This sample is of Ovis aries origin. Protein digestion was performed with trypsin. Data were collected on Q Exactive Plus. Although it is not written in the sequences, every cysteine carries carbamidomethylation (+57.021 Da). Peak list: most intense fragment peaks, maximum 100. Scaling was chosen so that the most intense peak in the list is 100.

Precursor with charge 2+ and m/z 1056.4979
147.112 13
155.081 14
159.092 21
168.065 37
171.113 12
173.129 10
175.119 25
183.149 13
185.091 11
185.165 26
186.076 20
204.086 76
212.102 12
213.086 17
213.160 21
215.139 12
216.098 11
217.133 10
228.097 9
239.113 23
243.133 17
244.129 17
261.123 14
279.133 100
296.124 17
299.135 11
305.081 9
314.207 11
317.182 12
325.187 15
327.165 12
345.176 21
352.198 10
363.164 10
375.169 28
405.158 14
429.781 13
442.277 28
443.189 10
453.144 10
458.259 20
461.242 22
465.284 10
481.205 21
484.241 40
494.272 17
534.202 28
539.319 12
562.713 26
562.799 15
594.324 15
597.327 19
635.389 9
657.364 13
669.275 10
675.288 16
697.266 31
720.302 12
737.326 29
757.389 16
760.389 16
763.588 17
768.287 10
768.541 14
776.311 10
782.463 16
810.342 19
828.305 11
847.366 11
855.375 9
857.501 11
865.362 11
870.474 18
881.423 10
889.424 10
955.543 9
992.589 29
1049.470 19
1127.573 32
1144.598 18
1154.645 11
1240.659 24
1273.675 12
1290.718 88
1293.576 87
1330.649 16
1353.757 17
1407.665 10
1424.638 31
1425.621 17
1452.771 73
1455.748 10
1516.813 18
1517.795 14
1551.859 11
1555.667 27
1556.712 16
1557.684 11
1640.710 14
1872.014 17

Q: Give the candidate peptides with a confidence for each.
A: VLTSGVMMPFCEYISSYK [confident, 99%]

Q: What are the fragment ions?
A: 147.112 = y1+, 484.241 = y4+, 597.327 = y5+, 760.389 = y6+, 889.424 = y7+, 1049.470 = y8+, 1293.576 = y10+, 1424.638 = y11+, 1555.667 = y12+, 213.160 = b2+, 314.207 = b3+, 458.259 = b5+, 847.366 = y14-H2O++, 539.319 = b6-H2O+, 185.165 = a2+

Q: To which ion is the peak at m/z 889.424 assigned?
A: Peak at m/z 889.424, assigned y7+: the last 7 residues (EYISSYK), charge 1+.